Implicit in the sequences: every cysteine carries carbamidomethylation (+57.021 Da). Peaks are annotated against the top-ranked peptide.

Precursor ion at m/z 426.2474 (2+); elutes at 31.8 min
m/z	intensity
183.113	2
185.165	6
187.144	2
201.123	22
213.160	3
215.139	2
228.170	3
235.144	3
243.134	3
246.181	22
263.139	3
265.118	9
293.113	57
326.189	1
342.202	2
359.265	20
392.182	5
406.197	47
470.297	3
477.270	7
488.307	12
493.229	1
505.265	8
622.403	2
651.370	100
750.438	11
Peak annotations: 183.113 b2-H2O; 185.165 LV-CO internal; 201.123 b2; 213.160 LV internal; 215.139 EL-CO internal; 228.170 y2-H2O; 235.144 VY-CO internal; 243.134 EL internal; 246.181 y2; 263.139 VY internal; 265.118 YE-CO internal; 293.113 YE internal; 326.189 y5++; 342.202 ELV internal; 359.265 y3; 392.182 VYE internal; 406.197 YEL internal; 470.297 y4-H2O; 488.307 y4; 493.229 b4; 505.265 VYEL internal; 651.370 y5; 750.438 y6
Putative peptide: TVYELVK
Reliability: 99%
PTMs: none; Elemental formula: C40H66N8O12; Mass error: +0.3 ppm; Share of listed intensity explained: 97%; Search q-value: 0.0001; From protein: AMP-dependent synthetase/ligase domain-containing protein (CTHT_0030170, G0S3P9); Order taken from the database: V6-K7

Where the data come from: Taxon: Thermochaetoides thermophila. Conditions of this sample: material: purified mitochondrial complex I. For digestion, trypsin was used. Mass spectrometer Orbitrap Fusion Lumos, fragmentation HCD.